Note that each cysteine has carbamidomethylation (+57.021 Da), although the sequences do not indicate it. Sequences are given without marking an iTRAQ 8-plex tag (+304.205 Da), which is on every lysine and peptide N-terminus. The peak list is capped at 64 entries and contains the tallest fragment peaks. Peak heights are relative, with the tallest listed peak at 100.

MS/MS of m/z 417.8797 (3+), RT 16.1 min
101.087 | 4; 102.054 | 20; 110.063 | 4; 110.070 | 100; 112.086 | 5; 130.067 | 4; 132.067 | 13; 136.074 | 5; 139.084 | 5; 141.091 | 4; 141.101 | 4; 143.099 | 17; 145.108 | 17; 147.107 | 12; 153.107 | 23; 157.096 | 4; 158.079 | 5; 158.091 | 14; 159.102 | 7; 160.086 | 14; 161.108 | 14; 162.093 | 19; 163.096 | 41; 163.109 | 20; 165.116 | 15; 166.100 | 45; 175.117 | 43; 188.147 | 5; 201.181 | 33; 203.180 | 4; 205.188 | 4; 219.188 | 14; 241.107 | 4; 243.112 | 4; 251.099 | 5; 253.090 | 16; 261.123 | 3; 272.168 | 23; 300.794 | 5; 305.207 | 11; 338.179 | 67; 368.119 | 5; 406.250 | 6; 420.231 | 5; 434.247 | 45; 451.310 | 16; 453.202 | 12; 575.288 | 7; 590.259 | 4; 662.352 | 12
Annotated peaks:
175.12,y1 +R
338.18,y2 +Y
453.20,y3 +D
590.26,y4 +H
434.25,b1 +E
662.35,b3 +LD
158.09,y1-NH3
406.25,a1
102.05,imm E
110.07,imm H
112.09,imm R-NH3
136.07,imm Y
305.21,tag ion
Proposed sequence: ELDHDYR (0.98)
Chemical formula: C47[13C]7H82N15[15N]O18
Calculated mass: 1250.6198 Da
Error: -2.0 ppm
Matched intensity: 44%
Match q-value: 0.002
Protein: Heat shock protein 27 (Hsp27, P02518)
Position in protein: 12-18
Organism: Drosophila melanogaster
Neutral mass: 1250.617 Da

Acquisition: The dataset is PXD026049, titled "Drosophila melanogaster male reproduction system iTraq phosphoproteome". The sample was obtained from Drosophila melanogaster. The study asks how Wolbachia (wMel) infection changes the phosphoproteome of the male reproductive system of Drosophila melanogaster, in relation to spermatogenesis. Male reproductive systems from Wolbachia-infected flies and uninfected (Wolbachia-free) flies were compared in three biological replicates each using iTRAQ labelling and phosphopeptide enrichment. Male reproductive systems (testis, accessory gland, ejaculatory duct and bulb) dissected; proteins extracted, digested, iTRAQ-labelled, phosphopeptides enriched with TiO2; LC-MS/MS on Q Exactive HF. The sample: material: male reproductive system (testis, accessory gland, ejaculatory duct, ejaculatory bulb); extract: TiO2 phosphopeptide enrichment; mixed conditions: Wolbachia wMel-infected and uninfected males, 3 replicates each. The protease here was trypsin. Tandem mass spectra were obtained on Q Exactive HF by means of HCD fragmentation.